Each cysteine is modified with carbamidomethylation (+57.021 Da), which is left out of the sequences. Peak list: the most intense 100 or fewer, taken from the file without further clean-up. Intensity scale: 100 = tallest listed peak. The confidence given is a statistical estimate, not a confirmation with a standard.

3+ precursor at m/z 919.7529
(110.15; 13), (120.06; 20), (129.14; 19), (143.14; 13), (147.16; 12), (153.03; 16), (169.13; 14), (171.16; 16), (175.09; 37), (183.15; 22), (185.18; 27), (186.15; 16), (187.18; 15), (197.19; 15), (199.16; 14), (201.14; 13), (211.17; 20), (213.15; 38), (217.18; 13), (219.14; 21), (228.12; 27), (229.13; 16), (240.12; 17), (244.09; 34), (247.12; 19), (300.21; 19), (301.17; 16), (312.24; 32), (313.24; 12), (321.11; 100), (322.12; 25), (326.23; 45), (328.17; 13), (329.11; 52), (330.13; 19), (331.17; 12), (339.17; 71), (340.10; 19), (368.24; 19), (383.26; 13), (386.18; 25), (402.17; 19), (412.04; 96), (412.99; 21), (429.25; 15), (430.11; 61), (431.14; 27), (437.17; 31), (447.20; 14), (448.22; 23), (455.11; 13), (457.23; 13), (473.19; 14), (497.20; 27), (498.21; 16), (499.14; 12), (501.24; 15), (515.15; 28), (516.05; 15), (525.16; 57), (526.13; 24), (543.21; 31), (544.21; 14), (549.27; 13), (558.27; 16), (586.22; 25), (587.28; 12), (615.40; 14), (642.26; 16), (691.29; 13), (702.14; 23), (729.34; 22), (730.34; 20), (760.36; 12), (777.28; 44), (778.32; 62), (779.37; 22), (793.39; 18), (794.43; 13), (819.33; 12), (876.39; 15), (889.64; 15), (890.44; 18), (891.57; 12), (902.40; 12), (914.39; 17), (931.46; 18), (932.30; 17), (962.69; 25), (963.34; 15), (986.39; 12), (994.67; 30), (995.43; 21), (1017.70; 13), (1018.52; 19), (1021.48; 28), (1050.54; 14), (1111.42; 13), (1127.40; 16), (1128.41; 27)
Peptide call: [Gln->pyro-Glu]-QGCTIVQPLDM[Oxidation]EVGAGTSHPMTCLR
Reliability: 0.95
Not ruled out: n/a
Modifications: cyclisation to pyroglutamate on the N-terminus and oxidation on M11; Calculated mass: 2756.2390 Da; Error: -0.8 ppm; Bond coverage: 12 of 24; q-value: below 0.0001; Neutral mass: 2756.237 Da
Fragment annotation: imm(H) (110.15), b2 (169.13), y1 (175.09), b3 (329.11), b4-H2O (412.04), b4-H2O 13C (412.99), b4 (430.11), y3 (448.22), b5-H2O (525.16), b5 (543.21), b5 13C (544.21), y4 (549.27), b6 (642.26), y6-NH3 (760.36), y6 (777.28), y16^2 (889.64), y7 (914.39), y18^2 (994.67)

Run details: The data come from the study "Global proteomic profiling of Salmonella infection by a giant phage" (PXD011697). The origin of the sample is Salmonella phage SPN3US. Sample details: material: cells; medium: M9CA medium with glucose. The proteins had been digested by trypsin. Acquisition instrument: Orbitrap Fusion Lumos. Fragment masses are of low resolution, good to about 0.5 m/z.